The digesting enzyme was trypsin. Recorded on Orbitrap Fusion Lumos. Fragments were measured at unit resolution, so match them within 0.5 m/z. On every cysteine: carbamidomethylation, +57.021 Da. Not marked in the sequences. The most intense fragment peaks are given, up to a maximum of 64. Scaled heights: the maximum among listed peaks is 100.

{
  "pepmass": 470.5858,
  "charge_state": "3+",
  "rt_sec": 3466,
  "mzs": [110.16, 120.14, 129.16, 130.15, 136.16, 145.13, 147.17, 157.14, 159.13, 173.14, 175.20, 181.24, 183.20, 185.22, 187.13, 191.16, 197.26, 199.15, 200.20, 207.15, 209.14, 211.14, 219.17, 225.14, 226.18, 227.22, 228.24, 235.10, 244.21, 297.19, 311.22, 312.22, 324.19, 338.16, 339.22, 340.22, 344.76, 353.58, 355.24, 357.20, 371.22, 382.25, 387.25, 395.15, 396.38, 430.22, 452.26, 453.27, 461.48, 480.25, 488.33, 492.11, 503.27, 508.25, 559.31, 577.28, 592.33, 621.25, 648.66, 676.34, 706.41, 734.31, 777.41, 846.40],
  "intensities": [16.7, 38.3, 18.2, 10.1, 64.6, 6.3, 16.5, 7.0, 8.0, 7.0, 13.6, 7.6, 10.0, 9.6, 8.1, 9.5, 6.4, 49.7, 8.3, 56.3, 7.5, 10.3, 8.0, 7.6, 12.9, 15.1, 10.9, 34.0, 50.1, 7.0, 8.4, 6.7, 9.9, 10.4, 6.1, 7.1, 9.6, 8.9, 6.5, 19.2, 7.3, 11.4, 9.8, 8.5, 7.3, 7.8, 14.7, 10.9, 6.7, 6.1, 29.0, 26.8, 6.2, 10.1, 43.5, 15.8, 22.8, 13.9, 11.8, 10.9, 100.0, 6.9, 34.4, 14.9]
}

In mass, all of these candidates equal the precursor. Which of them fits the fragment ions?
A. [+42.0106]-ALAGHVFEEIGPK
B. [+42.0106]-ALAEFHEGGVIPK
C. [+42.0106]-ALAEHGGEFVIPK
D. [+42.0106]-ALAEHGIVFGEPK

Pick D, [+42.0106]-ALAEHGIVFGEPK. b and y ions that find a matching peak: 8 for A, 8 for B, 13 for C and 15 for D.

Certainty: probable, 85%
Fragment ions:
147.17  y1
244.21  y2
187.13  y3 2+
430.22  y4
577.28  y5
676.34  y6
395.15  y7 2+
846.40  y8
592.33  y11 2+
227.22  b2
621.25  b6
311.22  b6 2+
734.31  b7
129.16  y1-H2O
226.18  y2-H2O
355.24  y3-H2O
559.31  y5-H2O
209.14  b2-H2O
199.15  a2
110.16  imm(H)
120.14  imm(F)